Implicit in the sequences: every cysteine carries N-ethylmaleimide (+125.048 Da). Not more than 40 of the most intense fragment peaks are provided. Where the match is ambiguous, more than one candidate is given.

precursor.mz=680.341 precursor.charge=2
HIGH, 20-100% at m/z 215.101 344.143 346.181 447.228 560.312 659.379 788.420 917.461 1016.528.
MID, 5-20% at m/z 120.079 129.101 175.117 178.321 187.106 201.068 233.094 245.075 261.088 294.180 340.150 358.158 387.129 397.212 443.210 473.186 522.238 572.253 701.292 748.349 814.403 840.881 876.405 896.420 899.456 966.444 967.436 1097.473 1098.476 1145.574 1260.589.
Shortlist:
- VDEVEEVLTGNR: 99%
Molecular formula: C56H94N16O23
Matched intensity: 74%
Bond coverage: 10 of 11
Order not shown by the fragments: G10-N11
Ion assignments: {"y8": 917.461, "b3": 344.143, "y7": 788.420, "y5": 560.312, "y9": 1016.528, "y4": 447.228, "y6": 659.379, "b2": 215.101, "y3": 346.181, "y10": 1145.574, "y11": 1260.589, "b6": 701.292, "b4": 443.210, "a2": 187.106, "y8-H2O": 899.456, "int. DE": 245.075, "int. DEVE": 473.186, "int. EVE": 358.158, "int. EVE-H2O": 340.150, "y1": 175.117, "b5": 572.253}

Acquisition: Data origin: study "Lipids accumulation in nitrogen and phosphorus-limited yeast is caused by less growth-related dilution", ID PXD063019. The study covers Yarrowia lipolytica and Rhodotorula toruloides. Experimental condition: strain: IFO0880; material: cells; method: label-free data-dependent acquisition, Orbitrap Fusion Lumos. Proteins were cut into peptides with trypsin. Precursor fragmentation: HCD.